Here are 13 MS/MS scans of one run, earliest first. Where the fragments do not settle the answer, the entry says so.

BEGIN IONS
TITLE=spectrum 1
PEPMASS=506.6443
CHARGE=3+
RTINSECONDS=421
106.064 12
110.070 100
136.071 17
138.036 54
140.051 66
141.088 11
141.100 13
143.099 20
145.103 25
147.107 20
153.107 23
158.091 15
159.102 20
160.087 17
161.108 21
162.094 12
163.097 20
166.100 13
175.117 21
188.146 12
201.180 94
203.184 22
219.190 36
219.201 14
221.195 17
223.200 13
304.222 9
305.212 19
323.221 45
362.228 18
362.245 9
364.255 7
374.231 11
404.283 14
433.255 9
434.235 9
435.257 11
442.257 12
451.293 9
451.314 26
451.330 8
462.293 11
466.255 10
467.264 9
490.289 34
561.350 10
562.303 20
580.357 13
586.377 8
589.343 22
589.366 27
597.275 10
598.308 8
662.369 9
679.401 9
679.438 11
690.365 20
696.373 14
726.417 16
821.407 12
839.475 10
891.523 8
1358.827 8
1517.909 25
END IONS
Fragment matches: 451.314 y1 +K(itraq8), 580.357 y2 +E, 679.438 y3 +V, 362.228 b1 +(itraq8)-G, 490.289 b2 +Q, 589.366 b3 +V, 726.417 b4 +H, 462.293 a2, 1517.909 precursor, 110.070 Imm-H, 305.212 tag ion
Rank 1: (itraq8)-GQVHIVEK(itraq8)
Confidence: 0.99
Other possibilities: nothing close
Modified residues: an iTRAQ 8-plex tag on the N-terminus and an iTRAQ 8-plex tag on K8 | Chemical formula: C54[13C]14H116N18[15N]2O18

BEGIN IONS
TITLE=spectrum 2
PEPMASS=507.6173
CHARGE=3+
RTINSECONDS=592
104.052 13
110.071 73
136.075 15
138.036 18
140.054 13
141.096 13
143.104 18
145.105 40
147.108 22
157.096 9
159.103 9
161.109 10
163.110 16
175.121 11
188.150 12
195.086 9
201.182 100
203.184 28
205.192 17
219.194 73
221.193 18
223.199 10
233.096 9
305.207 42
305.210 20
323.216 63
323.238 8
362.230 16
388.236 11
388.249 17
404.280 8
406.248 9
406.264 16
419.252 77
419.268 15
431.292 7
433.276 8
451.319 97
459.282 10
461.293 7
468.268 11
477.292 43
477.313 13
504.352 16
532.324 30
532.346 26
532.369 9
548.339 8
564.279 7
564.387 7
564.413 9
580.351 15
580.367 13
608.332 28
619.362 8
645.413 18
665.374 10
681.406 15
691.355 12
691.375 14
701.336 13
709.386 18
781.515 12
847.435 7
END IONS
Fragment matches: 451.319 y1 +K(itraq8), 580.367 y2 +E, 681.406 y3 +T, 406.264 b1 +(itraq8)-T, 477.292 b2 +A, 608.332 b3 +M, 709.386 b4 +T, 459.282 b2-H2O, 691.375 b4-H2O, 580.351 a3, 104.052 Imm-M, 305.210 tag ion
Rank 1: (itraq8)-TAMTMTEK(itraq8)
Confidence: 0.90
Other possibilities: nothing close
Modified residues: an iTRAQ 8-plex tag on the N-terminus and an iTRAQ 8-plex tag on K8 | Chemical formula: C50[13C]14H113N15[15N]2O20S2 | From protein: Aconitase/3-isopropylmalate dehydratase large subunit alpha/beta/alpha domain-containing protein (Ahy_A08g041269, A0A445C252) | Protein positions: 68-75

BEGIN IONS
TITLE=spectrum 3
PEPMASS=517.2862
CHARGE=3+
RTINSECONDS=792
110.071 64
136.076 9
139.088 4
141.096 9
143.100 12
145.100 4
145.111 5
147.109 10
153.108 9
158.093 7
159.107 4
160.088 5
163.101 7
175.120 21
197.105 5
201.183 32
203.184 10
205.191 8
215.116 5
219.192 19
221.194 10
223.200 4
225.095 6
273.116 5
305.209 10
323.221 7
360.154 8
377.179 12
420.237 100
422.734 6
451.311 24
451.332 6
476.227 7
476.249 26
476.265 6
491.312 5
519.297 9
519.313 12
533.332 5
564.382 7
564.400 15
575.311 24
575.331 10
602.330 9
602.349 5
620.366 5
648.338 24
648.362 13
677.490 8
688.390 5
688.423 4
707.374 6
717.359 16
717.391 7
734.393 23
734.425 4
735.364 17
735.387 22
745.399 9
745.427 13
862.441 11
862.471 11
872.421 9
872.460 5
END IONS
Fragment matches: 175.120 y1 +R, 377.179 y3 +SD, 476.249 y4 +V, 575.311 y5 +V, 688.390 y6 +L, 745.427 y7 +G, 420.237 b1 +(itraq8)-D, 519.313 b2 +V, 620.366 b3 +T, 734.393 b4 +N, 862.471 b6 +AG, 158.093 y1-NH3, 273.116 y2-NH3, 360.154 y3-NH3, 602.349 b3-H2O, 717.359 b4-NH3, 491.312 a2
Rank 1: (itraq8)-DVTNAGLVVSDR
Confidence: 0.99
Other possibilities: nothing close
Modified residues: an iTRAQ 8-plex tag on the N-terminus | Chemical formula: C58[13C]7H112N19[15N]O23

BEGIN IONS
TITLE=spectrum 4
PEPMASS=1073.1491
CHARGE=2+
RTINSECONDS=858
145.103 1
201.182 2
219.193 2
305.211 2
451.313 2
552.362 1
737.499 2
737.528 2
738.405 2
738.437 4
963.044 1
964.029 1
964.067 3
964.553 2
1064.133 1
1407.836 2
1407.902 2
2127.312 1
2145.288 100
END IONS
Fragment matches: 451.313 y1 +K(itraq8), 552.362 y2 +T, 738.437 y4 +GE, 737.499 b1 +(itraq8)-K(itraq8), 1064.133 precursor-H2O++, 2145.288 precursor, 305.211 tag ion
Rank 1: (itraq8)-K(itraq8)LTIVEDGETK(itraq8)
Confidence: 0.90
Other possibilities: nothing close
Modified residues: an iTRAQ 8-plex tag on the N-terminus, an iTRAQ 8-plex tag on K1 and an iTRAQ 8-plex tag on K11 | Chemical formula: C74[13C]21H165N22[15N]3O29

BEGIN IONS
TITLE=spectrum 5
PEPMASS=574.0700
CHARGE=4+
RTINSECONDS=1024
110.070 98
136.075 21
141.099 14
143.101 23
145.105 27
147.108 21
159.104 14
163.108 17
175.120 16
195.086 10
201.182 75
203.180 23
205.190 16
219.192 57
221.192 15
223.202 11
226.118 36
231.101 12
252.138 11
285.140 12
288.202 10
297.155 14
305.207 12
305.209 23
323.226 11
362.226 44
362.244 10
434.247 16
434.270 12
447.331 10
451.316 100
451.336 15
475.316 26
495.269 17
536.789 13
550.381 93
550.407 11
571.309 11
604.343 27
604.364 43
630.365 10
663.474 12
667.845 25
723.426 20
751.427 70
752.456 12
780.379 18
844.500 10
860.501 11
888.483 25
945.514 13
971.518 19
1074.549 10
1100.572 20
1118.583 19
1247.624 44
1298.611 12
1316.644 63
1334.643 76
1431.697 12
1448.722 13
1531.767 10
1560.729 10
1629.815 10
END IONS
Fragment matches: 451.316 y1 +K(itraq8), 550.381 y2 +V, 663.474 y3 +I, 475.316 b2 +(itraq8)-GI, 604.364 b3 +E, 751.427 b4 +F, 888.483 b5 +H, 495.269 b6++ +T, 1118.583 b7 +E, 1247.624 b8 +E, 1334.643 b9 +S, 1431.697 b10 +P, 780.379 b11++ +Q, 971.518 b6-H2O, 1100.572 b7-H2O, 1316.644 b9-H2O, 723.426 a4, 226.118 int(PQ), 297.155 int(PQA), 110.070 Imm-H, 305.209 tag ion
Rank 1: (itraq8)-GIEFHTEESPQAIVK(itraq8)
Confidence: 0.99
Other possibilities: nothing close
Modified residues: an iTRAQ 8-plex tag on the N-terminus and an iTRAQ 8-plex tag on K15 | Chemical formula: C89[13C]14H165N25[15N]2O31 | From protein: Glutathione reductase (Ahy_A06g026393, A0A445CKD7) | Protein positions: 303-317

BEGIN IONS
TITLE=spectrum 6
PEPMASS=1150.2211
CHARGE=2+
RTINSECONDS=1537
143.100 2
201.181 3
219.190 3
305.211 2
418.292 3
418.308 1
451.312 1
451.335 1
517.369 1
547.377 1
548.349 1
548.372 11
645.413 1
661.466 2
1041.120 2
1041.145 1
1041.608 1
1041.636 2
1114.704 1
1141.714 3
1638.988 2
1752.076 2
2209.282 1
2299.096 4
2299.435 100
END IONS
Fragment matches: 451.312 y1 +K(itraq8), 548.372 y2 +P, 661.466 y3 +L, 418.292 b1 +(itraq8)-I, 517.369 b2 +V, 645.413 b3 +Q, 1114.704 b7, 1638.988 b12, 1752.076 b13 +L, 1141.714 precursor-NH3++, 2299.435 precursor, 305.211 tag ion
Rank 1: (itraq8)-IVQIEARPNTLVLPK(itraq8)
Confidence: 0.99
Other possibilities: nothing close
Modified residues: an iTRAQ 8-plex tag on the N-terminus and an iTRAQ 8-plex tag on K15 | Chemical formula: C91[13C]14H183N27[15N]2O27

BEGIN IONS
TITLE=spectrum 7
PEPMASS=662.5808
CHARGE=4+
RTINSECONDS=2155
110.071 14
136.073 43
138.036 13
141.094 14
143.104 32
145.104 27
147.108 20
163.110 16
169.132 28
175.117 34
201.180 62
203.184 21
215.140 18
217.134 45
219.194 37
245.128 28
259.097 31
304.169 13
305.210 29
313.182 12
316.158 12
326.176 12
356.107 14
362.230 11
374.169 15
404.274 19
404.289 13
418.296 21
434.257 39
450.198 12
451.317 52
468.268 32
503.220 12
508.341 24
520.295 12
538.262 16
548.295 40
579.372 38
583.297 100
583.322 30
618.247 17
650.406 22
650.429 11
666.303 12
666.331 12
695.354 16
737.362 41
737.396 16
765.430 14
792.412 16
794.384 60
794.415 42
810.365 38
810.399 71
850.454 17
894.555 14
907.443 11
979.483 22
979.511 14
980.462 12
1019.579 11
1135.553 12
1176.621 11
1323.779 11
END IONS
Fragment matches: 451.317 y1 +K(itraq8), 508.341 y2 +G, 579.372 y3 +A, 650.406 y4 +A, 468.268 b1 +(itraq8)-Y, 583.297 b2 +D, 794.384 b4 +PN, 374.169 int(PFE), 136.073 Imm-Y, 305.210 tag ion
Rank 1: (itraq8)-YDPNPFEEDEVNPFAAGK(itraq8)
Confidence: 0.90
Other possibilities: nothing close
Modified residues: an iTRAQ 8-plex tag on the N-terminus and an iTRAQ 8-plex tag on K18 | Chemical formula: C106[13C]14H175N27[15N]2O38 | From protein: Secretory carrier-associated membrane protein (Ahy_B03g066912, A0A445A574) | Protein positions: 4-21

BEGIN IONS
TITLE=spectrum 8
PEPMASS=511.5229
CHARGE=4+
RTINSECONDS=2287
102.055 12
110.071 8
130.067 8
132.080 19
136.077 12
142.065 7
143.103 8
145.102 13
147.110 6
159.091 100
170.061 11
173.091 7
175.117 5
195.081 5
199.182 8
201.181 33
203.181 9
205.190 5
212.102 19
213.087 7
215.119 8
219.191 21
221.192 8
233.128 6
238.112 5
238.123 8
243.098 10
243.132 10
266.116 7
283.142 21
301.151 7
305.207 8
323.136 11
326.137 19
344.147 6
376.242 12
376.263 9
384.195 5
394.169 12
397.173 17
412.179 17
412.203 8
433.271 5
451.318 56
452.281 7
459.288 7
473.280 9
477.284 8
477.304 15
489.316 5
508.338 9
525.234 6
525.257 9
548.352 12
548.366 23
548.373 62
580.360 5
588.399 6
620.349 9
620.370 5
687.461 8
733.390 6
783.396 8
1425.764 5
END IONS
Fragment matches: 451.318 y1 +K(itraq8), 548.373 y2 +P, 243.098 b2 +(ac)-AE, 344.147 b3 +T, 326.137 b3-H2O, 397.173 b4-H2O, 525.234 b5-H2O, 283.142 int(PNA), 301.151 int(TAQ), 412.179 int(PNAE), 102.055 Imm-E, 159.091 Imm-W
Rank 1: (ac)-AETAQPNAELLEWPK(itraq8)
Confidence: 0.90
Other possibilities: nothing close
Modified residues: acetylation on the N-terminus and an iTRAQ 8-plex tag on K15 | Chemical formula: C85[13C]7H143N22[15N]O29

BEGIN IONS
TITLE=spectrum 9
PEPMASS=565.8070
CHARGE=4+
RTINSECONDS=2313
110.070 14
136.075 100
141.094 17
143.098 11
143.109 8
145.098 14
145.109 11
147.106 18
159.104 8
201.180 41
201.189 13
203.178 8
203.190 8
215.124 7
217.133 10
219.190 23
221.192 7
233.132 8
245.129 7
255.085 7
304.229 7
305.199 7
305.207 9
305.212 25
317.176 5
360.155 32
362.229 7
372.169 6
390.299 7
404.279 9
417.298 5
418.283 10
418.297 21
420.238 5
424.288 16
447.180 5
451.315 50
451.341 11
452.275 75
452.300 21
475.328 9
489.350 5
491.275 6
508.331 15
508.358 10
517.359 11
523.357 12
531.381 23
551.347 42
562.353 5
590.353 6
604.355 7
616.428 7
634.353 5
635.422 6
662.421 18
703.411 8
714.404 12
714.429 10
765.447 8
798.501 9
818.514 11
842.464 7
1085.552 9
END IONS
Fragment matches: 451.315 y1 +K(itraq8), 635.422 y3 +AL, 798.501 y4 +Y, 452.275 b1 +(itraq8)-F, 551.347 b2 +V, 714.404 b3 +Y, 842.464 b5 +AG, 1085.552 b8-H2O, 424.288 a1, 523.357 a2, 360.155 int(PFD), 447.180 int(SPFD), 136.075 Imm-Y, 305.212 tag ion
Rank 1: (itraq8)-FVYAGSSSPFDYALK(itraq8)
Confidence: 0.90
Other possibilities: nothing close
Modified residues: an iTRAQ 8-plex tag on the N-terminus and an iTRAQ 8-plex tag on K15 | Chemical formula: C93[13C]14H158N22[15N]2O29

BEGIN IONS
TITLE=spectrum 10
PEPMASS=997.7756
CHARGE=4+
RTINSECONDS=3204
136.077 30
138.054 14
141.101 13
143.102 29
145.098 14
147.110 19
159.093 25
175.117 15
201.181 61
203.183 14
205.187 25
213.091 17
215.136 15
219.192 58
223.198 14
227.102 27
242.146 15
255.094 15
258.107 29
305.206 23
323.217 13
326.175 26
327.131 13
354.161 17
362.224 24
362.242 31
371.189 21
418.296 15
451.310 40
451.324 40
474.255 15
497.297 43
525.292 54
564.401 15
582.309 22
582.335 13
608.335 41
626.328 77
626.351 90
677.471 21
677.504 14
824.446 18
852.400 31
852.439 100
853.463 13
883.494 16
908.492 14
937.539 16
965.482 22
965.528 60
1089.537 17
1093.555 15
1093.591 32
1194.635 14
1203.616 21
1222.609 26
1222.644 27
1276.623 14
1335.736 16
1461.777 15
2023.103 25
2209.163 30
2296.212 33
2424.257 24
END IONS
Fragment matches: 451.324 y1 +K(itraq8), 564.401 y2 +L, 883.494 y12++, 2023.103 y15 +AAD, 2209.163 y16 +W, 2296.212 y17 +S, 2424.257 y18 +Q, 525.292 b2 +(itraq8)-GY, 626.351 b3 +T, 852.439 b5 +PE, 965.528 b6 +L, 1093.591 b7 +Q, 1222.609 b8 +E, 1335.736 b9 +L, 1203.616 y18-H2O++, 608.335 b3-H2O, 497.297 a2, 824.446 a5, 1194.635 a8, 227.102 int(PE), 258.107 int(QE), 136.077 Imm-Y, 159.093 Imm-W
Rank 1: (itraq8)-GYTPELQELTQQSWAADMNQRPSFIDILK(itraq8)
Confidence: 0.99
Other possibilities: nothing close
Modified residues: an iTRAQ 8-plex tag on the N-terminus and an iTRAQ 8-plex tag on K29 | Chemical formula: C164[13C]14H279N45[15N]2O54S | From protein: non-specific serine/threonine protein kinase (Ahy_A03g010860, A0A445DNT0) | Protein positions: 387-415

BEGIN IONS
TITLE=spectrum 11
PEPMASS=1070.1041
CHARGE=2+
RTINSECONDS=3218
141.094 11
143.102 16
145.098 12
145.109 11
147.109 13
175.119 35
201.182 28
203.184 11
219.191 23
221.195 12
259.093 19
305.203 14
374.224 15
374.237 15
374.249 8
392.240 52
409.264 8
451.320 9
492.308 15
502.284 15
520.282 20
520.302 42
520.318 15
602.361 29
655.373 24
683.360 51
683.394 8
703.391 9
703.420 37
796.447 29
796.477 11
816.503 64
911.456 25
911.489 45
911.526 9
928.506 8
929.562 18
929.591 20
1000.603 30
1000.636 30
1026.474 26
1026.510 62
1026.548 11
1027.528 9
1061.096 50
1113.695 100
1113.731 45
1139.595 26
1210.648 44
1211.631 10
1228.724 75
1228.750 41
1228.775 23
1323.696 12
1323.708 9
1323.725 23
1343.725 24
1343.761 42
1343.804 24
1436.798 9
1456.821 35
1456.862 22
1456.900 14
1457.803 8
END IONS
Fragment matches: 175.119 y1 +R, 602.361 y6, 703.420 y7 +T, 816.503 y8 +L, 929.591 y9 +I, 1000.603 y10 +A, 1113.695 y11 +I, 1228.724 y12 +D, 1343.761 y13 +D, 1456.821 y14 +L, 392.240 b1 +(itraq8)-S, 520.302 b2 +Q, 683.360 b3 +Y, 796.447 b4 +L, 911.489 b5 +D, 1026.510 b6 +D, 1139.595 b7 +I, 1210.648 b8 +A, 1323.708 b9 +I, 1436.798 b10 +L, 502.284 b2-H2O, 492.308 a2, 655.373 a3, 1061.096 precursor-H2O++
Rank 1: (itraq8)-SQYLDDIAILTGGTVIR
Confidence: 0.99
Other possibilities: nothing close
Modified residues: an iTRAQ 8-plex tag on the N-terminus | Chemical formula: C88[13C]7H159N24[15N]O30

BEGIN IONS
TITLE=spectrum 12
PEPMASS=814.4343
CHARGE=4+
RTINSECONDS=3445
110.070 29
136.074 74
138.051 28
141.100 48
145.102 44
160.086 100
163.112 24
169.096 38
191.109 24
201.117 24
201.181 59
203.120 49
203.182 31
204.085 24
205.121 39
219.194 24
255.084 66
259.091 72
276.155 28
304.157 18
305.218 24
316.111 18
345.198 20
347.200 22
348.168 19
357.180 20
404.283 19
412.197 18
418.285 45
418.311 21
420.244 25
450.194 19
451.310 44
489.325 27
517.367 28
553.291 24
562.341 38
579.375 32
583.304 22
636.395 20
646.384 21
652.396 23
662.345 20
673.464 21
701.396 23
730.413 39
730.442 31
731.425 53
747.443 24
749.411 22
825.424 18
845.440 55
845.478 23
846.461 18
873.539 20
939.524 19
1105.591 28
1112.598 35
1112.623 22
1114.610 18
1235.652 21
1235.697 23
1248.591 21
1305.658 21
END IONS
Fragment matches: 451.310 y1 +K(itraq8), 579.375 y2 +Q, 517.367 b2 +(itraq8)-IV, 747.443 b4 +ET, 1305.658 b10, 562.341 y2-NH3
Rank 1: (itraq8)-IVETAGDDEALLFEALNVNDEIQK(itraq8)
Confidence: 0.60
Other possibilities: anything else (prob. 0.40)

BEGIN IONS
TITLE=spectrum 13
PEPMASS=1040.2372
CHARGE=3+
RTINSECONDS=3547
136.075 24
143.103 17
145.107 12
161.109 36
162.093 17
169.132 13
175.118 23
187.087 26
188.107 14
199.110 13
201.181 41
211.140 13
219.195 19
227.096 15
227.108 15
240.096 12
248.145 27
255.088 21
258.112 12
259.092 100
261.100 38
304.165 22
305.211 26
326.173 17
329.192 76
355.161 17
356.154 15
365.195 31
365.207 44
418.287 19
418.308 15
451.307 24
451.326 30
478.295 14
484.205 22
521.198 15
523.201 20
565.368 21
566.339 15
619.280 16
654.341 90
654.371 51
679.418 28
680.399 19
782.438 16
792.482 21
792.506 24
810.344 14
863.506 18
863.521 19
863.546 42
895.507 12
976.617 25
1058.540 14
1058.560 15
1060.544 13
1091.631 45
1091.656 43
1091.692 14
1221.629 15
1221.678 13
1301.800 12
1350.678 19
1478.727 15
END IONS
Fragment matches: 175.118 y1 +R, 329.192 y3 +PG, 895.507 y8, 1058.560 y9 +Y, 1221.629 y10 +Y, 1350.678 y11 +E, 1478.727 y12 +Q, 565.368 b2 +(itraq8)-LF, 679.418 b3 +N, 792.482 b4 +L, 863.521 b5 +A, 976.617 b6 +I, 1091.631 b7 +D, 1301.800 b9 +PL, 326.173 int(IDP), 355.161 int(PEQ), 484.205 int(PEQE), 136.075 Imm-Y, 305.211 tag ion
Rank 1: (itraq8)-LFNLAIDPLLPEQEYYLQPVEPGR
Confidence: 0.90
Other possibilities: nothing close
Modified residues: an iTRAQ 8-plex tag on the N-terminus | Chemical formula: C139[13C]7H224N33[15N]O41 | From protein: Nuclear pore complex protein NUP88 (Ahy_B10g102688, A0A444X2L1) | Protein positions: 189-212

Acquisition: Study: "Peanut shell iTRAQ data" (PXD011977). The biological source of the sample is Arachis hypogaea. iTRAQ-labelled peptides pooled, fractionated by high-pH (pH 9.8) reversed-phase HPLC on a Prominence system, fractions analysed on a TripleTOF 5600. Proteolysis was carried out with trypsin. The experiment used TripleTOF 5600 as its mass spectrometer.